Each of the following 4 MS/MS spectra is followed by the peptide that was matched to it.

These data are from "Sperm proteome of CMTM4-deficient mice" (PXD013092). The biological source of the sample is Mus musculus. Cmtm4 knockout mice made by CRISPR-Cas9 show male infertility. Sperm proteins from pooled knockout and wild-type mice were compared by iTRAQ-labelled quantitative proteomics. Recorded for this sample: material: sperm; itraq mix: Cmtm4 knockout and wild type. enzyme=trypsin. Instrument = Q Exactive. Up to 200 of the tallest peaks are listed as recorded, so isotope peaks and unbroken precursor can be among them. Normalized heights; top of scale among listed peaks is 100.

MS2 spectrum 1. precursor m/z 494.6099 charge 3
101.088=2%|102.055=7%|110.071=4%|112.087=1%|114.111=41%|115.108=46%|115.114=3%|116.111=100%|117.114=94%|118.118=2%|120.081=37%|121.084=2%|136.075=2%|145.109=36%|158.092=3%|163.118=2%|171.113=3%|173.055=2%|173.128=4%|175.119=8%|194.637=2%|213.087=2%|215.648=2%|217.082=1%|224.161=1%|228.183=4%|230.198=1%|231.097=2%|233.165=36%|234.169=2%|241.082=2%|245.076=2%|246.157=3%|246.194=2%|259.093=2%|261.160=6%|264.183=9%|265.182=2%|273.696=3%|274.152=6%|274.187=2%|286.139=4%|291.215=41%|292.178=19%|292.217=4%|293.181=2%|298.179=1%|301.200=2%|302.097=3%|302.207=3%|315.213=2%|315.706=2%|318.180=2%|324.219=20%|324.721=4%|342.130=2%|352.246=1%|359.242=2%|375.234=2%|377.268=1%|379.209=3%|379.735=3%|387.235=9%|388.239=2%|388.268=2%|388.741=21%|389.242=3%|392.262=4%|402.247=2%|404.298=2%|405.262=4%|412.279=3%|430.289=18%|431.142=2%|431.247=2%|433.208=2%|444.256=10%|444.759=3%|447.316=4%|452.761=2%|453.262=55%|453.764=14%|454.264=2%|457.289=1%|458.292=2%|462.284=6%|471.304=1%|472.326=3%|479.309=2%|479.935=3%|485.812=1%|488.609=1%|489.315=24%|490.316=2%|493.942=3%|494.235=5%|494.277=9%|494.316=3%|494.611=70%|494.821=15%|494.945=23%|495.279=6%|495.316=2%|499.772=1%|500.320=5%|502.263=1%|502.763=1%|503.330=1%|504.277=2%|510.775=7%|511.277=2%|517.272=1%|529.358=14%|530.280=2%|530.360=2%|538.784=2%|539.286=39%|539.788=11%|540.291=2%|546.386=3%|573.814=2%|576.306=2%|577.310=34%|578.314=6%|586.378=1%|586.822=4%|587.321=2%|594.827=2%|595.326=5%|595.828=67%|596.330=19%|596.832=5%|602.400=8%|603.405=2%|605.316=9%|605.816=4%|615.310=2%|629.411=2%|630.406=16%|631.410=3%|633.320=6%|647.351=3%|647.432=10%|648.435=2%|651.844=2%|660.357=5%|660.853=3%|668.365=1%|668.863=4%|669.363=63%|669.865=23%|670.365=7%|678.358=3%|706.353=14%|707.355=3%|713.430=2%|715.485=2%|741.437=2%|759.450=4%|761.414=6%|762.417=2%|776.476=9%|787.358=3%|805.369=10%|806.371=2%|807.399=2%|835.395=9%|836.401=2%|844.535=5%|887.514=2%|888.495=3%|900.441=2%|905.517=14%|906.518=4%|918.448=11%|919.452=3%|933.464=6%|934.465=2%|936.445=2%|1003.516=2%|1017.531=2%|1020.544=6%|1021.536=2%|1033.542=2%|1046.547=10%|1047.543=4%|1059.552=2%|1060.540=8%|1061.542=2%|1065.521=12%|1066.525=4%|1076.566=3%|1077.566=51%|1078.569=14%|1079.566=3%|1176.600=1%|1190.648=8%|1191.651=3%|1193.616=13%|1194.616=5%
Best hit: [iTRAQ4plex]-FLGDEETVRK[iTRAQ4plex]
Confidence: high, 99%
Neutral mass: 1480.808 Da | Order taken from the database: none
Ions assigned: Imm-E (102.055) | Imm-R-NH3 (112.087) | tag reporter (114.111) | tag reporter (115.108) | tag reporter (115.114) | tag reporter (116.111) | tag reporter (117.114) | tag reporter 13C (118.118) | Imm-F (120.081) | Imm-F 13C (121.084) | whole tag (145.109) | int LG (171.113) | int GD (173.055) | int ET-H2O (213.087) | y(2)-NH3^2 (215.648) | int DE-CO (217.082) | y(2)^2 (224.161) | int ET (231.097) | int EE-H2O (241.082) | int DE (245.076) | int EE (259.093) | a(1) (264.183) | y(3)-NH3^2 (265.182) | y(3)^2 (273.696) | y(1)-NH3 (274.187) | int LGD (286.139) | y(1) (291.215) | b(1) (292.178) | y(1) 13C (292.217) | b(1) 13C (293.181) | int GDE (302.097) | y(4)-H2O^2 (315.213) | y(4)-NH3^2 (315.706) | y(4)^2 (324.219) | y(4)^2 13C (324.721) | a(2) (377.268) | y(5)-H2O^2 (379.735) | y(5)^2 (388.741) | y(5)^2 13C (389.242) | b(2) (405.262) | y(2)-NH3 (430.289) | int GDEE (431.142) | y(6)-H2O^2 (444.256) | y(6)-H2O^2 13C (444.759) | y(2) (447.316) | y(6)^2 (453.262) | y(6)^2 13C (453.764) | y(6)^2 13C2 (454.264) | b(3) (462.284) | precursor-H2O^3 (488.609) | precursor^3 (494.611) | precursor^3 13C (494.945) | precursor^3 13C2 (495.279) | y(7)-NH3^2 (502.263) | y(7)-NH3^2 13C (502.763) | y(7)^2 (510.775) | y(7)^2 13C (511.277) | y(3)-NH3 (529.358) | y(8)-H2O^2 (530.280) | y(3)-NH3 13C (530.360) | y(8)^2 (539.286) | y(8)^2 13C (539.788) | y(8)^2 13C2 (540.291) | y(3) (546.386) | b(4) (577.310) | b(4) 13C (578.314) | y(9)-H2O^2 (586.822) | y(9)-H2O^2 13C (587.321) | y(9)^2 (595.828) | y(9)^2 13C (596.330) | y(9)^2 13C2 (596.832) | y(4)-NH3 (630.406) | y(4)-NH3 13C (631.410) | y(4) (647.432) | y(4) 13C (648.435) | a(5) (678.358) | b(5) (706.353) | b(5) 13C (707.355) | y(5)-NH3 (759.450) | y(5) (776.476) | a(6) (807.399) | b(6) (835.395) | b(6) 13C (836.401) | y(6)-H2O (887.514) | y(6)-NH3 (888.495) | y(6) (905.517) | y(6) 13C (906.518) | b(7) (936.445) | y(7)-NH3 (1003.516) | y(7) (1020.544) | y(8)-H2O (1059.552) | y(8)-NH3 (1060.540) | y(8)-NH3 13C (1061.542) | y(8) (1077.566) | y(8) 13C (1078.569) | y(8) 13C2 (1079.566) | y(9) (1190.648) | y(9) 13C (1191.651)

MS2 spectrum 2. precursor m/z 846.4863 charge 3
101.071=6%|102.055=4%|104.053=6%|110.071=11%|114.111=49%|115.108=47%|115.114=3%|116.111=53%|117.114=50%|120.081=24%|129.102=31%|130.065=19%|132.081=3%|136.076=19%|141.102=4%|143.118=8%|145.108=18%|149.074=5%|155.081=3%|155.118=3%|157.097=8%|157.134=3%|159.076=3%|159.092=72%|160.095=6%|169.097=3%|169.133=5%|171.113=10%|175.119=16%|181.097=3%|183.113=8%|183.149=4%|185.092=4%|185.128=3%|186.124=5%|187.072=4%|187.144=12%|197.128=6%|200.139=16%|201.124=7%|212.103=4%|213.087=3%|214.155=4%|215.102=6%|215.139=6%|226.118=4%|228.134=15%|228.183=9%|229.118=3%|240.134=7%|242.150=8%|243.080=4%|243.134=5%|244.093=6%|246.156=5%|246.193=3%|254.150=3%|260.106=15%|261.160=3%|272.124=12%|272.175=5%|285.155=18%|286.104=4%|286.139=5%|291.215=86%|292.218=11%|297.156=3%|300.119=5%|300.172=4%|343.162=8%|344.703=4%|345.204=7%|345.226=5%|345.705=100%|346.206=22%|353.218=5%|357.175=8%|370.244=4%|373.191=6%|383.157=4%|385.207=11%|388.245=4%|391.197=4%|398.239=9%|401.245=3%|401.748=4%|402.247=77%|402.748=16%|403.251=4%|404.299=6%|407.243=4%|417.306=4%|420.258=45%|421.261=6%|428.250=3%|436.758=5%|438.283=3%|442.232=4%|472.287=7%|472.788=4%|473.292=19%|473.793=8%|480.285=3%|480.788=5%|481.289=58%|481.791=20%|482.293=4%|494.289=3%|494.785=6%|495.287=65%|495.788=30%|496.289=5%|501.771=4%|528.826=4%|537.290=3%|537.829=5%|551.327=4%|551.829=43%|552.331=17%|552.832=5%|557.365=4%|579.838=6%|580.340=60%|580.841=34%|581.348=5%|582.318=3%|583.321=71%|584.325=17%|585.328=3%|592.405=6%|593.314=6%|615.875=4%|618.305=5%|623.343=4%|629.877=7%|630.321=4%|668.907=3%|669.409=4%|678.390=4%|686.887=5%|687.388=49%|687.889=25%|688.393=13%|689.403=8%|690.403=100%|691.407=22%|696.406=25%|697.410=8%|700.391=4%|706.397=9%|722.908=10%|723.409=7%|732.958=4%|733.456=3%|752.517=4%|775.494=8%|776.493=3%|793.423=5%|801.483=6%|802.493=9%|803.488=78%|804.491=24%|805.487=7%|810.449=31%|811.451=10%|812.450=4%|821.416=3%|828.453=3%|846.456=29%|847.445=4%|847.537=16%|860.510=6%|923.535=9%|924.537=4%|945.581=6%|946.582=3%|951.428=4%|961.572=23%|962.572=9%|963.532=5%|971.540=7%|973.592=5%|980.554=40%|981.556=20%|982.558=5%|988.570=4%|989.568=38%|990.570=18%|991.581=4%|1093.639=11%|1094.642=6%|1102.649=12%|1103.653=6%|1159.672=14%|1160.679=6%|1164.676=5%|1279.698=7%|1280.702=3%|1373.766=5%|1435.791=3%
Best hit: [iTRAQ4plex]-K[iTRAQ4plex]GTDLWLGVDALGLNIYEK[iTRAQ4plex]
Confidence: high, 99%
Species: Mus musculus | Neutral mass: 2536.437 Da | Order taken from the database: G2-D4
Ions assigned: Imm-E (102.055) | tag reporter (114.111) | tag reporter (115.108) | tag reporter (115.114) | tag reporter (116.111) | tag reporter (117.114) | int GV-CO (129.102) | Imm-Y (136.076) | int LG-CO (143.118) | whole tag (145.108) | int GV (157.097) | int AL-CO (157.134) | int GT (159.076) | Imm-W (159.092) | Imm-W 13C (160.095) | int LG (171.113) | int AL (185.128) | int DA (187.072) | int LN-CO (200.139) | int DL-CO (201.124) | int VD (215.102) | int LN (228.134) | int DL (229.118) | int ALG (242.150) | int GVD (272.124) | int LW-CO (272.175) | int GLN (285.155) | int VDA (286.139) | y(1) (291.215) | y(1) 13C (292.218) | int LW (300.172) | int GVDA (343.162) | b(4)^2 (345.705) | b(4)^2 13C (346.206) | int DALG (357.175) | int LGVD (385.207) | int NIY (391.197) | int LGLN (398.239) | b(5)^2 (402.247) | b(5)^2 13C (402.748) | b(5)^2 13C2 (403.251) | b(1) (417.306) | y(2) (420.258) | y(2) 13C (421.261) | b(6)^2 (495.287) | b(6)^2 13C (495.788) | b(6)^2 13C2 (496.289) | b(7)^2 (551.829) | b(7)^2 13C (552.331) | b(7)^2 13C2 (552.832) | b(3)-H2O (557.365) | b(8)^2 (580.340) | b(8)^2 13C (580.841) | b(8)^2 13C2 (581.348) | y(3) (583.321) | y(3) 13C (584.325) | y(3) 13C2 (585.328) | b(9)^2 (629.877) | y(4)-H2O (678.390) | b(10)^2 (687.388) | b(10)^2 13C (687.889) | b(10)^2 13C2 (688.393) | b(4) (690.403) | b(4) 13C (691.407) | y(4) (696.406) | y(4) 13C (697.410) | b(11)^2 (722.908) | b(11)^2 13C (723.409) | a(5) (775.494) | a(5) 13C (776.493) | y(5)-NH3 (793.423) | b(5) (803.488) | b(5) 13C (804.491) | b(5) 13C2 (805.487) | y(5) (810.449) | y(5) 13C (811.451) | y(5) 13C2 (812.450) | y(6) (923.535) | y(6) 13C (924.537) | a(6) (961.572) | a(6) 13C (962.572) | y(7)-NH3 (963.532) | y(7) (980.554) | y(7) 13C (981.556) | y(7) 13C2 (982.558) | b(6) (989.568) | b(6) 13C (990.570) | b(6) 13C2 (991.581) | y(8) (1093.639) | y(8) 13C (1094.642) | b(7) (1102.649) | b(7) 13C (1103.653) | b(8) (1159.672) | b(8) 13C (1160.679) | y(9) (1164.676) | y(10) (1279.698) | y(10) 13C (1280.702) | b(10) (1373.766) | y(12) (1435.791)

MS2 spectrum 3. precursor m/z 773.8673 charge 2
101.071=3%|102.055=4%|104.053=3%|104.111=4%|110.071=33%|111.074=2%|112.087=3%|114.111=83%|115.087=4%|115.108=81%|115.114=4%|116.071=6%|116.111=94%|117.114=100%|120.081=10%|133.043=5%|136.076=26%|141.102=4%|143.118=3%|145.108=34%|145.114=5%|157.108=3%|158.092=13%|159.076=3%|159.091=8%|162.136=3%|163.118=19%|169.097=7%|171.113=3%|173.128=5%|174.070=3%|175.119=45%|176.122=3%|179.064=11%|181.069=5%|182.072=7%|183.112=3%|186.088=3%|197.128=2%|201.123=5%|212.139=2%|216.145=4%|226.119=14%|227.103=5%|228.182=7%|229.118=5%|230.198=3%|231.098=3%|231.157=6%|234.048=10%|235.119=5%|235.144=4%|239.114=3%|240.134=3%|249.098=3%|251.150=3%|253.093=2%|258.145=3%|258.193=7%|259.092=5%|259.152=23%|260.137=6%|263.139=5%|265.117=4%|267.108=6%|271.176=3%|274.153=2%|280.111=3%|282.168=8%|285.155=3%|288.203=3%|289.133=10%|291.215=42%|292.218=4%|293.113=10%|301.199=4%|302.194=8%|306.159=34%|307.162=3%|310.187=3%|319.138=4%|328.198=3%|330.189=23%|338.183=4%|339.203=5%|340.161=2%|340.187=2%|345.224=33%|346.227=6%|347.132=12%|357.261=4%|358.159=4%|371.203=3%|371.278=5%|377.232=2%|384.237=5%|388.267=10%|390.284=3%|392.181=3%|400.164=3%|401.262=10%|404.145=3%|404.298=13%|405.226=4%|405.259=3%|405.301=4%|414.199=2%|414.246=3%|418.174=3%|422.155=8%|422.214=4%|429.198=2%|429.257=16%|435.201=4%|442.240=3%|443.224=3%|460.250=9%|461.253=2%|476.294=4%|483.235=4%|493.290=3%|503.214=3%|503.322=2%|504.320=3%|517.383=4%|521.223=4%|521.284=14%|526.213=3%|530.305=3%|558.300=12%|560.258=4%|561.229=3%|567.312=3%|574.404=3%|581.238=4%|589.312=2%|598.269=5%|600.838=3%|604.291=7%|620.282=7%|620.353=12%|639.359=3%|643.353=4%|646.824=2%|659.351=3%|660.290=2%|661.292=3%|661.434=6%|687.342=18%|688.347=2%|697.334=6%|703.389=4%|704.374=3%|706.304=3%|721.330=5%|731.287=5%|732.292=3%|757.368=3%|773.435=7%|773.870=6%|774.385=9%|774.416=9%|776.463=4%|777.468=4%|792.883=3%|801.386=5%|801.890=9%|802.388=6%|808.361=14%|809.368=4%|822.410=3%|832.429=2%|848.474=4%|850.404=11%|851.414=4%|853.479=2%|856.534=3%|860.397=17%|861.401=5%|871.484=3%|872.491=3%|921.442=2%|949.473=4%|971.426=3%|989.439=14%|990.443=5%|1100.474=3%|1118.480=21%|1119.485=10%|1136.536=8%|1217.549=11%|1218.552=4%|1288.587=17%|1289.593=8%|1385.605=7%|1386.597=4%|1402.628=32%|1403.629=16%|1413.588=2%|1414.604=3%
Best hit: [iTRAQ4plex]-NAVEEYVYEMR
Confidence: high, 99%
Species: Mus musculus | Neutral mass: 1545.720 Da | Order taken from the database: none
Ions assigned: Imm-E (102.055) | Imm-M (104.053) | Imm-R-NH3 (112.087) | tag reporter (114.111) | tag reporter (115.108) | tag reporter (115.114) | tag reporter (116.111) | tag reporter (117.114) | Imm-Y (136.076) | whole tag (145.108) | y(1)-H2O (157.108) | y(1)-NH3 (158.092) | y(1) (175.119) | y(1) 13C (176.122) | a(1) (231.157) | b(1) (259.152) | y(2)-NH3 (289.133) | a(2) (302.194) | y(2) (306.159) | y(2) 13C (307.162) | b(2) (330.189) | y(5)-H2O^2 (340.161) | int VEE (358.159) | int EYV (392.181) | a(3) (401.262) | int EEY-H2O (404.145) | y(3)-NH3 (418.174) | int EEY (422.155) | int AVEE (429.198) | b(3) (429.257) | y(3) (435.201) | int VEEY (521.223) | a(4) (530.305) | b(4) (558.300) | y(4)-NH3 (581.238) | y(4) (598.269) | a(5) (659.351) | b(5) (687.342) | b(5) 13C (688.347) | y(5) (697.334) | precursor^2 (773.870) | a(6) (822.410) | b(6) (850.404) | b(6) 13C (851.414) | y(6) (860.397) | y(6) 13C (861.401) | b(7) (949.473) | y(7)-H2O (971.426) | y(7) (989.439) | y(7) 13C (990.443) | y(8)-H2O (1100.474) | y(8) (1118.480) | y(8) 13C (1119.485) | y(9) (1217.549) | y(9) 13C (1218.552) | y(10) (1288.587) | y(10) 13C (1289.593)

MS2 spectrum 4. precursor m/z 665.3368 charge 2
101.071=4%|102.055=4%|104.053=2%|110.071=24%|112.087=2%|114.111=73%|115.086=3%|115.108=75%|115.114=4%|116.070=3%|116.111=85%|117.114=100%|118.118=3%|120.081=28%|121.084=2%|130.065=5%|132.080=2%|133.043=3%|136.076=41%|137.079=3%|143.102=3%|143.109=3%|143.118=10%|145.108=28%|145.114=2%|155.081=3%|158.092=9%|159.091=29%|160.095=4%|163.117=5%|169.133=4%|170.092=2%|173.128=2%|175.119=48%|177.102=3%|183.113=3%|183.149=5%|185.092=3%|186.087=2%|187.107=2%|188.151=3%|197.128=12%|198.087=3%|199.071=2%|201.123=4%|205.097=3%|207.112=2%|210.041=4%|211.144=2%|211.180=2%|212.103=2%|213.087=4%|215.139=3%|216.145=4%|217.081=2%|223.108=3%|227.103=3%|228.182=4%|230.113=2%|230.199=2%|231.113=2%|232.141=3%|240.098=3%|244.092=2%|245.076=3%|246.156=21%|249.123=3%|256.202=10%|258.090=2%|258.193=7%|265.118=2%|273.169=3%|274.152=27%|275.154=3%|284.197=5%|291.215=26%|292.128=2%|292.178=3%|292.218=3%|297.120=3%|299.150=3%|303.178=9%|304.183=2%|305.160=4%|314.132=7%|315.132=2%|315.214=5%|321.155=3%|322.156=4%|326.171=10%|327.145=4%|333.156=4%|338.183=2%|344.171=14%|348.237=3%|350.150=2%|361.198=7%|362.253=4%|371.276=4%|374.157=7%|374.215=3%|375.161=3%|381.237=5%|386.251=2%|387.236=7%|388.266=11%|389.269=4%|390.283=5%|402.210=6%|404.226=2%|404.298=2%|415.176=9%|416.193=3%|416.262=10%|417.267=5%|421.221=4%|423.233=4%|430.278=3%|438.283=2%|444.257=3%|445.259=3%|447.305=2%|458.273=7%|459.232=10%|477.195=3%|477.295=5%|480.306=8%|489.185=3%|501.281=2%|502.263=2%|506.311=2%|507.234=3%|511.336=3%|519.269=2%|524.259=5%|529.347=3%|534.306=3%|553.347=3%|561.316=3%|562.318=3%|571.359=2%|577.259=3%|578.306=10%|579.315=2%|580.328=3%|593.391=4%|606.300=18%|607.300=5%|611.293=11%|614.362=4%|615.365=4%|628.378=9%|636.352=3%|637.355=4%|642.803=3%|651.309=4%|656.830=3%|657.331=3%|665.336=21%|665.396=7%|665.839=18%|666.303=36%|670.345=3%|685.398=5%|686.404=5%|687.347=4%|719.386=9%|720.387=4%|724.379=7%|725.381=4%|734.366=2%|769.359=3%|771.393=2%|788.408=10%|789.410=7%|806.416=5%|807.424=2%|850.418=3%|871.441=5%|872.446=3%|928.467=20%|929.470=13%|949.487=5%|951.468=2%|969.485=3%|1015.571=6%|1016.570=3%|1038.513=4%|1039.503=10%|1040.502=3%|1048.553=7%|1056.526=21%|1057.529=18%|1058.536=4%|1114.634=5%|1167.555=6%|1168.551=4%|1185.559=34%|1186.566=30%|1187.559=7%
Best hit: [iTRAQ4plex]-EQGFLSYWR
Confidence: high, 99%
Species: Mus musculus | Neutral mass: 1328.659 Da | Order taken from the database: none
Ions assigned: Imm-Q (101.071) | Imm-E (102.055) | Imm-R-NH3 (112.087) | tag reporter (114.111) | tag reporter (115.108) | tag reporter (115.114) | tag reporter (116.111) | tag reporter (117.114) | tag reporter 13C (118.118) | Imm-F (120.081) | Imm-F 13C (121.084) | Imm-Y (136.076) | Imm-Y 13C (137.079) | whole tag (145.108) | y(1)-NH3 (158.092) | Imm-W (159.091) | Imm-W 13C (160.095) | int LS-CO (173.128) | y(1) (175.119) | int GF-CO (177.102) | int LS-H2O (183.113) | int QG (186.087) | int LS (201.123) | int GF (205.097) | a(1) (246.156) | b(1) (274.152) | b(1) 13C (275.154) | int YW-CO (322.156) | int QGF (333.156) | y(2)-NH3 (344.171) | int YW (350.150) | y(2) (361.198) | a(2) (374.215) | b(2) (402.210) | b(3) (459.232) | y(3)-NH3 (507.234) | y(3) (524.259) | a(4) (578.306) | a(4) 13C (579.315) | b(4) (606.300) | b(4) 13C (607.300) | y(4) (611.293) | precursor-NH3^2 (656.830) | precursor-NH3^2 13C (657.331) | precursor^2 (665.336) | precursor^2 13C (665.839) | b(5) (719.386) | b(5) 13C (720.387) | y(5) (724.379) | y(5) 13C (725.381) | b(6)-H2O (788.408) | b(6)-H2O 13C (789.410) | b(6) (806.416) | b(6) 13C (807.424) | y(6) (871.441) | y(6) 13C (872.446) | y(7) (928.467) | y(7) 13C (929.470) | b(7)-H2O (951.468) | b(7) (969.485) | y(8)-H2O (1038.513) | y(8)-NH3 (1039.503) | y(8)-NH3 13C (1040.502) | y(8) (1056.526) | y(8) 13C (1057.529) | y(8) 13C2 (1058.536)